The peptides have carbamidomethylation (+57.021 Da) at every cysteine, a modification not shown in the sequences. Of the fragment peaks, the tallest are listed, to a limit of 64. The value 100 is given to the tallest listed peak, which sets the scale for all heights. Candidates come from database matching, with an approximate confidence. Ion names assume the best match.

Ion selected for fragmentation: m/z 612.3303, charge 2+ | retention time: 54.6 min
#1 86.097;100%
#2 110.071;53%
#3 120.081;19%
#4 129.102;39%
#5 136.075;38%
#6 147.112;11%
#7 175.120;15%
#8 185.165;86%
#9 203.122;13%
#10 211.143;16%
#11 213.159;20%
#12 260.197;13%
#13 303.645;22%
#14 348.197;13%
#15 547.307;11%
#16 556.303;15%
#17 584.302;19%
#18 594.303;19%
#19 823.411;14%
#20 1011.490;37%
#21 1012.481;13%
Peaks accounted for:
86.097: immonium L/I
120.081: immonium F
129.102: y1-H2O
147.112: y1
185.165: a2
213.159: b2
260.197: y2
547.307: y5
823.411: y7
1011.490: y9
Suggested sequence: LVTSFETADIK - 99%
PTMs: none
Formula: C55H90N12O19
Calculated monoisotopic mass: 1222.6445 Da
Share of listed intensity explained: 60%
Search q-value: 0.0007
Species: Streptococcus mutans
Precursor neutral mass: 1222.646 Da

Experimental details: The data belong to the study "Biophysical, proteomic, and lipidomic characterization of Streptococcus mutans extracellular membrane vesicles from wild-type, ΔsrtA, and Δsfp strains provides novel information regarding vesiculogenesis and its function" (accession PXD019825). The sample is from Streptococcus mutans serotype C. Conditions of this sample: material: cytoplasmic membrane; medium: Terleckyj defined medium; genotype: srtA deletion. The proteins had been digested by trypsin. Instrument = Q Exactive HF.